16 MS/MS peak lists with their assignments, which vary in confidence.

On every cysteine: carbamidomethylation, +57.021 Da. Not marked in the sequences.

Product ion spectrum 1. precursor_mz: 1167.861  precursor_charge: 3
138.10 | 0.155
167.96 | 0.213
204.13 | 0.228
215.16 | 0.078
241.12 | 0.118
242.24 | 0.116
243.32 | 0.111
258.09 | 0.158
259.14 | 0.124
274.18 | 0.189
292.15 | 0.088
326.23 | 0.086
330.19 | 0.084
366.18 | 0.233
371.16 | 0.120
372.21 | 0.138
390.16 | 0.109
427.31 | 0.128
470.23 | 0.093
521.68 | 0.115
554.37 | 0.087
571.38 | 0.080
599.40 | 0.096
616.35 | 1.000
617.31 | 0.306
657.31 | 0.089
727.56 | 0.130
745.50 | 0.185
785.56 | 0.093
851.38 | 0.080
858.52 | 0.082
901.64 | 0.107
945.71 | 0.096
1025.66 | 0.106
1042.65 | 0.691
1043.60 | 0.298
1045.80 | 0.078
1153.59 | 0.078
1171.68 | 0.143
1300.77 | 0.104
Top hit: no peptide assigned

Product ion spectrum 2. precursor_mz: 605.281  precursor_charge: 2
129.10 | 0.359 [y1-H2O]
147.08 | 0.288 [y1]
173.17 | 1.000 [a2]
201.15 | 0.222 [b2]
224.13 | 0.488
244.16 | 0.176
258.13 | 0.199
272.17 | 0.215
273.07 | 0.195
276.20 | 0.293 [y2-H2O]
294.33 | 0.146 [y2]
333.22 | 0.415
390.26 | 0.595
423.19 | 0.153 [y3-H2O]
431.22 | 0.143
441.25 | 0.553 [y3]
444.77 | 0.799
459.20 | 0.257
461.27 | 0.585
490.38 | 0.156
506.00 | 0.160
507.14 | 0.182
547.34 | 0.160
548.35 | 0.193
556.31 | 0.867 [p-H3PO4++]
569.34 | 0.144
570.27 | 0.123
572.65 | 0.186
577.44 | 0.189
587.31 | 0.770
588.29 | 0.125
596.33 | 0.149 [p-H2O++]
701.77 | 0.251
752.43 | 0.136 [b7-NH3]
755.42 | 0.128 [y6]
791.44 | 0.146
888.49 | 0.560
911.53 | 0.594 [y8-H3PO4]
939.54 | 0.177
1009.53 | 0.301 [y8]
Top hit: TVS[Phospho]SSNLFFK
Reliability: 55%
Runners-up: TVSS[Phospho]SNLFFK (confidence 40%)
The doubt is over which residue is modified.
Taxon: Homo sapiens

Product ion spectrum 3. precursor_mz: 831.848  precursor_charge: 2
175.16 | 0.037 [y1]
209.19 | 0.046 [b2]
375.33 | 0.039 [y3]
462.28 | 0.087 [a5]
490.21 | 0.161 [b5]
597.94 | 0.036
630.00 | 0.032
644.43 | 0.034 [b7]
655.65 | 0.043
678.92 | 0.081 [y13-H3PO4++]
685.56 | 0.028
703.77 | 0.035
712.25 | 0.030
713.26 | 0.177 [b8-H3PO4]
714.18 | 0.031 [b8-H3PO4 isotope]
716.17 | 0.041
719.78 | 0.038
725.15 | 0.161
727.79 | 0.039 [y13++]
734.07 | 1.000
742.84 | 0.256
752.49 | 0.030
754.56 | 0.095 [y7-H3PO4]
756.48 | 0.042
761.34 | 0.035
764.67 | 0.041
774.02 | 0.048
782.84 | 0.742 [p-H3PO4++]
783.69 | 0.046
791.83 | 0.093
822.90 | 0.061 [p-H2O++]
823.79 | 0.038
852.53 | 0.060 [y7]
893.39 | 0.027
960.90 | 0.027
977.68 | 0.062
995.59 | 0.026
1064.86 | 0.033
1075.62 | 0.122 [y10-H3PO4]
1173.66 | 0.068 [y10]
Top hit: AHSGHPGS[Phospho]PRGS[Phospho]LSR
Reliability: 80%
Runners-up: AHSGHPGS[Phospho]PRGSLS[Phospho]R (confidence 15%)
The doubt is over which residue is modified.
Taxon: Homo sapiens

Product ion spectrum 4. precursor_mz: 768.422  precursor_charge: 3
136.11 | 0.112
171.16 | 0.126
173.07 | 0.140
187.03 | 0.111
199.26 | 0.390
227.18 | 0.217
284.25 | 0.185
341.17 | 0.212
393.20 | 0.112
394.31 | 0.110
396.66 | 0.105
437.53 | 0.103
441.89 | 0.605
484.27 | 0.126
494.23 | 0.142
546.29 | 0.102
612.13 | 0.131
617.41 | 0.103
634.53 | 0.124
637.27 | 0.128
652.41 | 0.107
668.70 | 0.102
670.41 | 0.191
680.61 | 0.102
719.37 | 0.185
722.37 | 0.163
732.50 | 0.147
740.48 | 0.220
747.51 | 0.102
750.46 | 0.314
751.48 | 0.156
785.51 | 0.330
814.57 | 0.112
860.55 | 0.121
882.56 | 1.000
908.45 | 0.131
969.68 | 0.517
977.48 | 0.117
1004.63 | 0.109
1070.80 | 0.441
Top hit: none found

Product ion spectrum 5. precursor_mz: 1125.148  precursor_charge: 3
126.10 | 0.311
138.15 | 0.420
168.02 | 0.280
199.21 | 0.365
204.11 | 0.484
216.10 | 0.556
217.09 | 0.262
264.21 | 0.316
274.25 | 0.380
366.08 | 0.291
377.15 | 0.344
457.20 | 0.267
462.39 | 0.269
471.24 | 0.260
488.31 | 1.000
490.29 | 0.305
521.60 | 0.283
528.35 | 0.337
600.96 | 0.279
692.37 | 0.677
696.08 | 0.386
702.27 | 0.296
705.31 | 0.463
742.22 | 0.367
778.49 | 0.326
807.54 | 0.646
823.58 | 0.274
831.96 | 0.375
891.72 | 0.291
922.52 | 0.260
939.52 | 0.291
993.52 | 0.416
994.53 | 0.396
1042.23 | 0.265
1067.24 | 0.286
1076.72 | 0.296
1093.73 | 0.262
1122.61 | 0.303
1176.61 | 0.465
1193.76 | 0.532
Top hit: not identified

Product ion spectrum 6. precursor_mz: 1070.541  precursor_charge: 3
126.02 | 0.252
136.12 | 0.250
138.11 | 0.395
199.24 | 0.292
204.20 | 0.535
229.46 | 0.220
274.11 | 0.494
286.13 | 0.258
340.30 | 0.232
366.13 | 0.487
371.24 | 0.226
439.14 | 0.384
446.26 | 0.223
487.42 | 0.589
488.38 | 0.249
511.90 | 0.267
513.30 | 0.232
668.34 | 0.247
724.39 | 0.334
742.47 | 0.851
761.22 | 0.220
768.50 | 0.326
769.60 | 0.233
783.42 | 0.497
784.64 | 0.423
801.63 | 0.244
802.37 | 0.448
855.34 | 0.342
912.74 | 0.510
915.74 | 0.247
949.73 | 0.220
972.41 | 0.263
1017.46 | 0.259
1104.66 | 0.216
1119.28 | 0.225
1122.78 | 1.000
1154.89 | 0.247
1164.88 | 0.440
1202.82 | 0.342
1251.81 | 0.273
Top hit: no peptide assigned

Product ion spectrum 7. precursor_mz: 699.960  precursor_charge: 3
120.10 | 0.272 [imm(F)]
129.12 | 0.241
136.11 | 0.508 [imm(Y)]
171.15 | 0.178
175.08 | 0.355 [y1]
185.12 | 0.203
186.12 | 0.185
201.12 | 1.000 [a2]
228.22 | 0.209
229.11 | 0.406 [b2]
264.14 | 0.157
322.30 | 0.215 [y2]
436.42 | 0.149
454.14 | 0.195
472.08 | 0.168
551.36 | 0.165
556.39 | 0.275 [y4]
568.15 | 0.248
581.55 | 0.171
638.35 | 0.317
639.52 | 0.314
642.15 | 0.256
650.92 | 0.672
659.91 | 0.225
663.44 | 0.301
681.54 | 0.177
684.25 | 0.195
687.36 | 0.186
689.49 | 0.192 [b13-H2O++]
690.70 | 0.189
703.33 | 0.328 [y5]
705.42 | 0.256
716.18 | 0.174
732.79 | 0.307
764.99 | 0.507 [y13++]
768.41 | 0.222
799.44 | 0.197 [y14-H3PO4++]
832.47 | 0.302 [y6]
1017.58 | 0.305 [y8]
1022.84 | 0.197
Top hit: DLSSS[Phospho]PPGPYGQEM[Oxidation]YAFR
Reliability: 75%
Runners-up: DLS[Phospho]SSPPGPYGQEM[Oxidation]YAFR (confidence 15%); DLSS[Phospho]SPPGPYGQEM[Oxidation]YAFR (confidence 10%)
The doubt is over which residue is modified.
Taxon: Homo sapiens

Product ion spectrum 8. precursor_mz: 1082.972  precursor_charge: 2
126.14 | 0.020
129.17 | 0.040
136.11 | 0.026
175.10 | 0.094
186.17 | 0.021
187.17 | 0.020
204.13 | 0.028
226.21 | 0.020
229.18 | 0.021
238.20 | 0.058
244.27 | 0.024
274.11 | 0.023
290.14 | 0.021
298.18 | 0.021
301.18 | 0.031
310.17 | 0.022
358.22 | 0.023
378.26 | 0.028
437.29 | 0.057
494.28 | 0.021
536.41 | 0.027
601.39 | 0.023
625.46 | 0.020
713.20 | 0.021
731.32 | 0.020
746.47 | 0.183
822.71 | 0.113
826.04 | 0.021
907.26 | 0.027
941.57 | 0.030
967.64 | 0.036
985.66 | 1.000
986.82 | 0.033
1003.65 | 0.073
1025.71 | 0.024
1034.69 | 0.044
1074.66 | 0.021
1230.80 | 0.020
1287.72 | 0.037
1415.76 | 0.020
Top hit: none found

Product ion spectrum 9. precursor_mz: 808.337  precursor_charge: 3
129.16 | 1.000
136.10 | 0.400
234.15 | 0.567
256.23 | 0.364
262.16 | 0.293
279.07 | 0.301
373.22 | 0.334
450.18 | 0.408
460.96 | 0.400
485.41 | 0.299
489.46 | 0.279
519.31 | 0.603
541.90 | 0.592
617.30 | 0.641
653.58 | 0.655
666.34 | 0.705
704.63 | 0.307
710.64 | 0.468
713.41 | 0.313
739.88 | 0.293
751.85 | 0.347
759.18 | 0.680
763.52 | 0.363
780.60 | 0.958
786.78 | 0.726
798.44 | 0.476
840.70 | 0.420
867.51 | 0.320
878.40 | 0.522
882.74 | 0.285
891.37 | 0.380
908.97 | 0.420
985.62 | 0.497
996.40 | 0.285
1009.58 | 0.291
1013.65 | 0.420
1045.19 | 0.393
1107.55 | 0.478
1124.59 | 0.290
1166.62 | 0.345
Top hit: no peptide assigned

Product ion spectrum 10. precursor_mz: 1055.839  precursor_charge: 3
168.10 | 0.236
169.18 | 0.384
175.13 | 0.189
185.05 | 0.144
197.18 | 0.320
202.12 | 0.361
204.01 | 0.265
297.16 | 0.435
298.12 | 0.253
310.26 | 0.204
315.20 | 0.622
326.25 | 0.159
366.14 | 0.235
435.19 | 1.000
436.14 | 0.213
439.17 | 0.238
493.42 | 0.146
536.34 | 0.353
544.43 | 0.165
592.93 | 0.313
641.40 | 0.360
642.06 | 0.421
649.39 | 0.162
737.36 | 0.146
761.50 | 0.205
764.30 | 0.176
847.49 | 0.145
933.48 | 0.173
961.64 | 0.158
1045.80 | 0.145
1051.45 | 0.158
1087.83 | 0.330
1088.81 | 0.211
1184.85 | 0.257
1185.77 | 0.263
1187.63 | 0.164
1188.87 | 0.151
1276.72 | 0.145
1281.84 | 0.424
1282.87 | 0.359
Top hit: unidentified

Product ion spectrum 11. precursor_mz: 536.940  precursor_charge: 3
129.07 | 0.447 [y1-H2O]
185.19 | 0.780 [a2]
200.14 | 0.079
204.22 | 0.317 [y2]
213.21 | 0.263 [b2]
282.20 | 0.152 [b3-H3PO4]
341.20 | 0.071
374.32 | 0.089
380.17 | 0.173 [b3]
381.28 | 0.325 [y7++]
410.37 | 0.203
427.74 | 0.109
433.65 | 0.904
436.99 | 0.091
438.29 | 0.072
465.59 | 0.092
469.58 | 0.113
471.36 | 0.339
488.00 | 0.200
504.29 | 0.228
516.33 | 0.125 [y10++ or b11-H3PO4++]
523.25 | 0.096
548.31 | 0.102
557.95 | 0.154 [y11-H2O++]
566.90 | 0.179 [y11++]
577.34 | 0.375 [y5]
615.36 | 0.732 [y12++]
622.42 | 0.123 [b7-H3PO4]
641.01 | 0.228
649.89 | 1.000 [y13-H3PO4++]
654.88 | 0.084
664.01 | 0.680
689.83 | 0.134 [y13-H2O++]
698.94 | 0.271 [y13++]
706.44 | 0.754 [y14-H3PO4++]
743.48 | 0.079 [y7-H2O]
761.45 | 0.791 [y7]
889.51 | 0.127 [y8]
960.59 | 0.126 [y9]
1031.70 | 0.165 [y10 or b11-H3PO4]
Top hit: VLS[Phospho]PTAAKPSPFEGK
Reliability: 99%
PTMs: phosphorylation on S3; Taxon: Homo sapiens

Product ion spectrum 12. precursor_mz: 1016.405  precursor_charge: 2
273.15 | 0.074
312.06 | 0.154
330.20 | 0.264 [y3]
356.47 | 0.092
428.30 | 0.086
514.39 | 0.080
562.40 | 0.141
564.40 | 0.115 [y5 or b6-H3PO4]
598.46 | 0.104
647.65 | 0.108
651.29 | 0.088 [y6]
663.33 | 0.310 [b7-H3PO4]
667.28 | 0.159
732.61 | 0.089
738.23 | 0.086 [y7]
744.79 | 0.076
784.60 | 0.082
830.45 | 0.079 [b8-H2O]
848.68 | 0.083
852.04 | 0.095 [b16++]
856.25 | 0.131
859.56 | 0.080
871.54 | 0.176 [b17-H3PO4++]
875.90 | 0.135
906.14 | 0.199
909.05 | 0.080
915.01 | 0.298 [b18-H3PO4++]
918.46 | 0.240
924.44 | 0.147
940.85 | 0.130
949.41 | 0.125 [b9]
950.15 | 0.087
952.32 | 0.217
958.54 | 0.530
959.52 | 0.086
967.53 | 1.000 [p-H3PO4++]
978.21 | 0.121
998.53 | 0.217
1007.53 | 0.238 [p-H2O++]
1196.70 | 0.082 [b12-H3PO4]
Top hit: RGGHS[Phospho]SVSTESESSSFHSS
Reliability: 25%
Runners-up: RGGHSSVSTES[Phospho]ESSSFHSS (confidence 25%); RGGHSS[Phospho]VSTESESSSFHSS (confidence 20%); RGGHSSVS[Phospho]TESESSSFHSS (confidence 15%); something unlisted (confidence 15%)
The doubt is over which residue is modified.
Taxon: Homo sapiens

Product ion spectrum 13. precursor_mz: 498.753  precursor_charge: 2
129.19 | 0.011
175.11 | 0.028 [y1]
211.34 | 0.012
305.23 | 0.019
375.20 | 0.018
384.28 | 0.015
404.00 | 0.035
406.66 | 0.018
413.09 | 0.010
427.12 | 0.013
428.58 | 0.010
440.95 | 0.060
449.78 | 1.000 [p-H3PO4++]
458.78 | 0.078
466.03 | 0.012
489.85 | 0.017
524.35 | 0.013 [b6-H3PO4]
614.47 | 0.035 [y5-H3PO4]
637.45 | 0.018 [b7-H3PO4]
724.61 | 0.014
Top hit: AAAART[Phospho]ISR
Reliability: 90%
Runners-up: AAAARTIS[Phospho]R (confidence 5%)
The doubt is over which residue is modified.
PTMs: phosphorylation on T6

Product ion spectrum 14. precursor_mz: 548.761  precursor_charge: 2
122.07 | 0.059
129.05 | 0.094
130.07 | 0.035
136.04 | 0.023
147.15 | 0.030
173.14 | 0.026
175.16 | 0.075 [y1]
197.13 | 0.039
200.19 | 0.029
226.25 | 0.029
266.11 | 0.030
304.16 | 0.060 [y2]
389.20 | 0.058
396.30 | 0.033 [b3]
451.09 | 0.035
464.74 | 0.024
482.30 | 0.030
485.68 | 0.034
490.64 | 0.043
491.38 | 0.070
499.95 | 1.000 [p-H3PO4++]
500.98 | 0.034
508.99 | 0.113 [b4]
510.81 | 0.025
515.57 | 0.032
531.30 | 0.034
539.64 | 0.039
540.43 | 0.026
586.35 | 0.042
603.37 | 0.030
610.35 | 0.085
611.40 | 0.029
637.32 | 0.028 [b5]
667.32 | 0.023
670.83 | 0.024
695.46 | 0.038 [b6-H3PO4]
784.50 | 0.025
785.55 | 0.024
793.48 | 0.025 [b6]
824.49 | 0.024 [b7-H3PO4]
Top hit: DS[Phospho]LLQRER
Reliability: 98%
PTMs: phosphorylation on S2; Taxon: Homo sapiens

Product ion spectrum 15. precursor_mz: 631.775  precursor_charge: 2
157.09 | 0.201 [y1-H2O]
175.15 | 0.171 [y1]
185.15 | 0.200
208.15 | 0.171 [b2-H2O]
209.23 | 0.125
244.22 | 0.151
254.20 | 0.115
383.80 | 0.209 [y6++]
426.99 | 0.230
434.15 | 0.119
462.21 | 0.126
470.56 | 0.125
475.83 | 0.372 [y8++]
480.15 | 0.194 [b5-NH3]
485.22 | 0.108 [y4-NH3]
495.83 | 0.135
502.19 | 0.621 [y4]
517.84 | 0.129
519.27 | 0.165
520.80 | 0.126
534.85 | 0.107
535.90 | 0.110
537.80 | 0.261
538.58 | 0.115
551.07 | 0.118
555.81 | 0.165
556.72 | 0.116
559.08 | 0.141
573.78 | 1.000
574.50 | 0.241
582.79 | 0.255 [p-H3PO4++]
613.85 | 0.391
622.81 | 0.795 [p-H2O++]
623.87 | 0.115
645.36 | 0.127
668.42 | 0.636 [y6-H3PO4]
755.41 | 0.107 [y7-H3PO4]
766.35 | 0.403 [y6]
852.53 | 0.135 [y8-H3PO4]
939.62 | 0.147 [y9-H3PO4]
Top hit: QPSPSPS[Phospho]PTER
Reliability: 98%
PTMs: phosphorylation on S7; Taxon: Homo sapiens

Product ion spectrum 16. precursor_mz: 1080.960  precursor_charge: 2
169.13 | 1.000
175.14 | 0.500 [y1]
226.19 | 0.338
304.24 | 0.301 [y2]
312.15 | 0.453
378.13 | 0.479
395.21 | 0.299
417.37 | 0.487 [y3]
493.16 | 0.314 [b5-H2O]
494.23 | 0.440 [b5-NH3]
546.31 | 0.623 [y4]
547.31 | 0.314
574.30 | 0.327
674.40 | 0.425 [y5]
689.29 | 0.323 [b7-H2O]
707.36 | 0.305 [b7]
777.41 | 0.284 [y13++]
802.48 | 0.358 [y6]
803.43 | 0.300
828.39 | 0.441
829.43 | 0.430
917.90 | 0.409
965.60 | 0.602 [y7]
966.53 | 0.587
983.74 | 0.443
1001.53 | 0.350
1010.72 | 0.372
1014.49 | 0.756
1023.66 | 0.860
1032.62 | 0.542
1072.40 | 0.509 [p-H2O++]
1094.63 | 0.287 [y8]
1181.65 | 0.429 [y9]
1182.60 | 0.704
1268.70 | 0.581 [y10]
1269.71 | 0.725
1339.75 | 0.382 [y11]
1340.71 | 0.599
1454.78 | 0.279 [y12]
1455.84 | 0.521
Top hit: QTS[Phospho]GGPVDASSEYQQELER
Reliability: 65%
Runners-up: QT[Phospho]SGGPVDASSEYQQELER (confidence 30%)
The doubt is over which residue is modified.
Taxon: Homo sapiens

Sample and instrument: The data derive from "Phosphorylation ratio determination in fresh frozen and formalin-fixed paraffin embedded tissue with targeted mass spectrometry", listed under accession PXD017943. This sample is of Homo sapiens origin. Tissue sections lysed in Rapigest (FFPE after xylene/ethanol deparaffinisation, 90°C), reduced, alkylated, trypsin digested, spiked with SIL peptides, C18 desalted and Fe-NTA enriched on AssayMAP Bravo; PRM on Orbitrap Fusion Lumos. The instrument used was Orbitrap Fusion Lumos. Fragments were measured at unit resolution, so match them within 0.5 m/z.